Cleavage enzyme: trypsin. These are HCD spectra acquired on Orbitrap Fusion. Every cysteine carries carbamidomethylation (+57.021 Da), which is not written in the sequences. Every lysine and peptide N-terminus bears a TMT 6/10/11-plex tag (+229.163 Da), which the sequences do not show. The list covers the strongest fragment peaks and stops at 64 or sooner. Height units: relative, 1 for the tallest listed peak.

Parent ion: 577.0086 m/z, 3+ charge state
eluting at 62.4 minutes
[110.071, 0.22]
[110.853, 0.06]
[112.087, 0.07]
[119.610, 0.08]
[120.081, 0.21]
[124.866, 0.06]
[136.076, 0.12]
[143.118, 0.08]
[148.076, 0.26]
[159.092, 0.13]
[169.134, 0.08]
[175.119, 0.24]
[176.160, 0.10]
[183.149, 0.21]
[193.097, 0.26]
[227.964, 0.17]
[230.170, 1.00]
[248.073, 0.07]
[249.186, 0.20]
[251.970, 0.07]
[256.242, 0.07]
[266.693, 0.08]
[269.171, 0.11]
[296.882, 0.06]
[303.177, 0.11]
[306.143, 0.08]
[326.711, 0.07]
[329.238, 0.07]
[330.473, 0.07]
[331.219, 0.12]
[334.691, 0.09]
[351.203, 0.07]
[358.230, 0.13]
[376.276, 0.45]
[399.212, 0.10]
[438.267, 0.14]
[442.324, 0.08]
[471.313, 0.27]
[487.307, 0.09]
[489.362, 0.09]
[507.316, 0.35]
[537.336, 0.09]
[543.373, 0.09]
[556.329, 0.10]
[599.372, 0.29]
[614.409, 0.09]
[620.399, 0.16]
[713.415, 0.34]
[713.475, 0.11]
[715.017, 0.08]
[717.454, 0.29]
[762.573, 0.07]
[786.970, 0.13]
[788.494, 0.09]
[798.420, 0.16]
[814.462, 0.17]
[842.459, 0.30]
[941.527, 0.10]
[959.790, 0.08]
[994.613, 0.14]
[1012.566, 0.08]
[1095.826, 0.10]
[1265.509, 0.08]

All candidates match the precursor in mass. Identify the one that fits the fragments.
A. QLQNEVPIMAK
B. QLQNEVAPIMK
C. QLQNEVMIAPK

B - QLQNEVAPIMK.

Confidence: secure
Assignments: whole tag at 230.17, b1 at 358.23, y1 at 376.28, b2 at 471.31, y2 at 507.32, b3 at 599.37, y3 at 620.40, b4 at 713.42, y4 at 717.45, y5 at 788.49, a5 at 814.46, b5 at 842.46, b6 at 941.53, b7 at 1012.57